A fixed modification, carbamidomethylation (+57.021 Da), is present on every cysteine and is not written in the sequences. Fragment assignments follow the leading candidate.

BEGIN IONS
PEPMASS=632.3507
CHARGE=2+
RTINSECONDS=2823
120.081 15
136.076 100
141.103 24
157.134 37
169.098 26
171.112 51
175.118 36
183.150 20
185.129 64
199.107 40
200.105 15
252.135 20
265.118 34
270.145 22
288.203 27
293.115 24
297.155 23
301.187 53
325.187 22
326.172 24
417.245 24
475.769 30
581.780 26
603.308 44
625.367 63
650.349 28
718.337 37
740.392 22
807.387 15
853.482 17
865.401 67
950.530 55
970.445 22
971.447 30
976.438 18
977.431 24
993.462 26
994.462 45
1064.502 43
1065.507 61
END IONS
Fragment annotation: a2 157.134 | b2 185.129 | y3 301.187 | internal-PVQ 325.187 | internal-PLD 326.172 | y9++ 475.769 | y6 625.367 | internal-PLDPVQ 650.349 | y7 740.392 | y8 853.482 | y9 950.530
Best candidate: LAEPLDPVQPGK
Probability correct: 0.99
Runners-up: none close
Modified residues: none | Chemical formula: C57H94N14O18 | Error: -0.2 ppm | Matched intensity: 30% | Backbone bonds with an ion: 6 of 11 | From protein: Cytoplasmic aconitate hydratase (ACO1, P21399) | Protein positions: 8-19 | Taxon: Homo sapiens | Termini: one end was not made by the enzyme

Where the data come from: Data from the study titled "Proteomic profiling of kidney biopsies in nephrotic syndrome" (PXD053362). This sample is of Homo sapiens origin. Experimental condition: material: laser-microdissected kidney biopsy tissue (FFPE); clinical group: idiopathic nephrotic syndrome. Proteins were proteolysed with trypsin. The spectra come from Orbitrap Exploris 480, and fragmentation was by HCD.